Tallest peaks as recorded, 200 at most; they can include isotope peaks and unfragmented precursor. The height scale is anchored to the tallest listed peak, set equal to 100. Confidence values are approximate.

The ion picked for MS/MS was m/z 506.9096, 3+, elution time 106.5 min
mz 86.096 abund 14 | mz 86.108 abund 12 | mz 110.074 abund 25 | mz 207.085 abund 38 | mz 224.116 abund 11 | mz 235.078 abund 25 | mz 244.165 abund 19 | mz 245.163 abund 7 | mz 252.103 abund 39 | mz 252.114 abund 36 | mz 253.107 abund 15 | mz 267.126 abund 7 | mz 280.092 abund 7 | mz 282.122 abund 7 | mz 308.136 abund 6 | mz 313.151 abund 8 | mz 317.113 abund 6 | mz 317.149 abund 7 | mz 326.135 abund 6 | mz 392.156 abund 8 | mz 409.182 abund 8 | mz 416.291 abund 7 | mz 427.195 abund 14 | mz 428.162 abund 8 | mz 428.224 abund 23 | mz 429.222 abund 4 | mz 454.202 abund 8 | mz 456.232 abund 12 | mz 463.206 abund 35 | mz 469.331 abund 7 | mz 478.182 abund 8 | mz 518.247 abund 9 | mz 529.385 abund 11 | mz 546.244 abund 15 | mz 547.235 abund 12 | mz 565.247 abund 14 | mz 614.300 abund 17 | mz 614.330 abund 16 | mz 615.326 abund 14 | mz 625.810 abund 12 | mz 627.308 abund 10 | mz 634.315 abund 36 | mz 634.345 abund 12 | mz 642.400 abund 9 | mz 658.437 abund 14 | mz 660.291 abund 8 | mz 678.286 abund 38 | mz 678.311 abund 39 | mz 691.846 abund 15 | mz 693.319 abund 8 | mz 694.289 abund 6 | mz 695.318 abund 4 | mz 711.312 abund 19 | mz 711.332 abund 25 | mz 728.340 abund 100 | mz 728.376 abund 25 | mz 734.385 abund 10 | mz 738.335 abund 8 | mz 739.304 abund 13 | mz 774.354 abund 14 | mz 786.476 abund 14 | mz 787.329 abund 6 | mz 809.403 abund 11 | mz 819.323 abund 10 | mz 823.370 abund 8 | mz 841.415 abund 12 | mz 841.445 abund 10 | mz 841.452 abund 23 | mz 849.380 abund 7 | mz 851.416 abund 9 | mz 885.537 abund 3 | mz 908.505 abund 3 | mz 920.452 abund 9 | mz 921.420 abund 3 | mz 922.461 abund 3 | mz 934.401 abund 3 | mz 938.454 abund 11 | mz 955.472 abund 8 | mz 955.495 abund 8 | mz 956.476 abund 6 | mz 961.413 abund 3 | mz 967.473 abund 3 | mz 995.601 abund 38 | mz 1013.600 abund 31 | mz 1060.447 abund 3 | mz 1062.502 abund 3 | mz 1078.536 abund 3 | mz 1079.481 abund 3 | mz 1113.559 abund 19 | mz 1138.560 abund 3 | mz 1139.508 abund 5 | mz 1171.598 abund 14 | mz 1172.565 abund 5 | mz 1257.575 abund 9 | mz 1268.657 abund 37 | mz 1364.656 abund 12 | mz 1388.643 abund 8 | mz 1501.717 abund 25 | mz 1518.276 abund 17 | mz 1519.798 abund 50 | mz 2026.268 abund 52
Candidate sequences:
- HNPGGTNINWH[Carbamidomethyl]SK 60%
- HNPGGTNINWHSK[Carbamidomethyl] 10%
- other 30%
Positional isomers that this scan does not fully resolve.
Measured neutral mass: 1517.707 Da
Fragment annotation (best match): immonium L/I 86.10; immonium H 110.07; a2 224.12; b2-NH3 235.08; b2 252.11; int. PGGT 313.15; int. PGGTN 427.20; y3 428.22; y3 M+1 429.22; b5 463.21; b10(2+) 546.24; b6-NH3 547.24; y4 614.30; y11-NH3(2+) 625.81; y11(2+) 634.32; b7-H2O 660.29; b7 678.29; y5-NH3 711.31; y5 728.34; b8-NH3 774.35; y6 841.45; y7-NH3 938.45; y7 955.47; y7 M+1 956.48; y9 1113.56; y12-NH3 1364.66

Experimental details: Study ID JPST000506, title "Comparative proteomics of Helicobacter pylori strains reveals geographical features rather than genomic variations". Sample conditions: organism: Helicobacter pylori. The proteins had been digested by trypsin.